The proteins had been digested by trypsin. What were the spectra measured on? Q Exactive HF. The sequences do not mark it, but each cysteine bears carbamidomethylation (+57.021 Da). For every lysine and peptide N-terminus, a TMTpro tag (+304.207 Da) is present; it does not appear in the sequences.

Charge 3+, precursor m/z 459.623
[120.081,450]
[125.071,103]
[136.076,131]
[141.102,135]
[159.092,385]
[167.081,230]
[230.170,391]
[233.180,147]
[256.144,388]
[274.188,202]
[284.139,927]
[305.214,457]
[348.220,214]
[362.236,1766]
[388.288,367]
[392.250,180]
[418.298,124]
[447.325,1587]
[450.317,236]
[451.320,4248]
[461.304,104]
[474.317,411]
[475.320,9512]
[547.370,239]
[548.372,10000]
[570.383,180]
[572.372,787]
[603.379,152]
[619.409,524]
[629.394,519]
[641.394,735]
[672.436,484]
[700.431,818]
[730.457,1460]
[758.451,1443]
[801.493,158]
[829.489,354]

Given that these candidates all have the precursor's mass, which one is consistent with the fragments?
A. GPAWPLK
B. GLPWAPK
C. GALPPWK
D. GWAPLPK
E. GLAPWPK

Answer: B
Tally of matched b and y ions: 2 for A, 8 for B, 2 for C, 4 for D and 5 for E.

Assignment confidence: 0.99
Peak annotations: immonium W 159.092; internal PW-CO 256.144; internal PW 284.139; cleaved tag 305.214; b1 362.236; a2 447.325; y1 451.320; b2 475.320; y2 548.372; b3 572.372; y3 619.409; a4 730.457; b4 758.451; a5 801.493; b5 829.489